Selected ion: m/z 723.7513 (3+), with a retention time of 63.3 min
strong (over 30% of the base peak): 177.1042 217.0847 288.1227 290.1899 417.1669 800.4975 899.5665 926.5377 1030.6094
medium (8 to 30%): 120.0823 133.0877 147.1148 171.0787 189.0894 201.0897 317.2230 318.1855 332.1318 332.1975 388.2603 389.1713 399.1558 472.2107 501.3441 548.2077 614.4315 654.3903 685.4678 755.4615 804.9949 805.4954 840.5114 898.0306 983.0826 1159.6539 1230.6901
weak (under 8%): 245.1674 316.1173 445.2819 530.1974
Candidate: [Carbamidomethyl]-FLGDAVANPVRPFVAIIGGAK - very low
Measured neutral mass: 2168.232 Da
Fragment matches: immonium F at 120.08; y1+ at 147.11; a1+ at 177.10; a2+ at 290.19; b2+ at 318.19; y4+ at 332.20; y5+ at 445.28; y15++ at 755.46; y16++ at 804.99; y16++ isotope at 805.50; y17++ at 840.51; y18++ at 898.03; y19++ at 926.54; y20++ at 983.08

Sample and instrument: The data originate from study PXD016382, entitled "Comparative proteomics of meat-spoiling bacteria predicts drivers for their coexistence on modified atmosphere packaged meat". Experimental condition: material: bacterial cells; medium: meat simulation medium; time: exponential growth phase. Peptides were produced with trypsin as the protease. Mass spectrometer: Q Exactive HF-X. Fragmentation method: HCD.